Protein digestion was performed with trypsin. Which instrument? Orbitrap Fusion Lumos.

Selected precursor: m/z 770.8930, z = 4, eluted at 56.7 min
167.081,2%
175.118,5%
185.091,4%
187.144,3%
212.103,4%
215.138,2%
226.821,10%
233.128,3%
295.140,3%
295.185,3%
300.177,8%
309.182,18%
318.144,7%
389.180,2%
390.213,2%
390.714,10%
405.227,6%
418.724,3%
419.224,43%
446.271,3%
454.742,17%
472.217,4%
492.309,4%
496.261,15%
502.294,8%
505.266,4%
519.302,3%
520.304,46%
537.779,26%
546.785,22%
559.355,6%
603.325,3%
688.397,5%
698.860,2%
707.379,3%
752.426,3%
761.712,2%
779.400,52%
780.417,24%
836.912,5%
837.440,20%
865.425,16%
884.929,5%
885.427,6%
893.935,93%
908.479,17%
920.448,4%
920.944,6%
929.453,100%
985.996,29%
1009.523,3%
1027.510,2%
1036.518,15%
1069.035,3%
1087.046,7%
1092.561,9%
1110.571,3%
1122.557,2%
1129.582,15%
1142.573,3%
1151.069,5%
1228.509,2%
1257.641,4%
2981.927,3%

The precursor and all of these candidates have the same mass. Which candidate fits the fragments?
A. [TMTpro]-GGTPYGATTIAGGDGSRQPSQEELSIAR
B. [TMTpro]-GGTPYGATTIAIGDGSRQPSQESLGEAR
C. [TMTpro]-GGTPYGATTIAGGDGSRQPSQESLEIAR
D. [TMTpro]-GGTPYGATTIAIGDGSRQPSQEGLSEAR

Best fit: A
Count the b and y ions that match: 23 for A, 14 for B, 21 for C and 14 for D.

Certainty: 99%
Peak assignments: 167.081 int. PS-18 | 175.118 y(1) | 185.091 int. PS | 187.144 int. TI-28 | 215.138 int. TI | 318.144 int. PYG | 389.180 int. PYGA | 446.271 y(4) | 492.309 a(3) | 502.294 b(3)-18 | 520.304 b(3) | 559.355 y(5) | 688.397 y(6) | 698.860 y(12)-17^2 | 707.379 y(12)^2 | 752.426 a(5) | 779.400 y(14)^2 | 780.417 b(5) | 836.912 y(15)^2 | 837.440 b(6) | 865.425 y(16)^2 | 884.929 y(17)-18^2 | 885.427 y(17)-17^2 | 893.935 y(17)^2 | 908.479 b(7) | 920.448 y(18)-18^2 | 920.944 y(18)-17^2 | 929.453 y(18)^2 | 985.996 y(19)^2 | 1009.523 b(8) | 1027.510 y(20)-18^2 | 1036.518 y(20)^2 | 1087.046 y(21)^2 | 1092.561 b(9)-18 | 1110.571 b(9) | 1122.557 y(22)^2 | 1129.582 y(10) | 1151.069 y(23)^2 | 1257.641 y(11)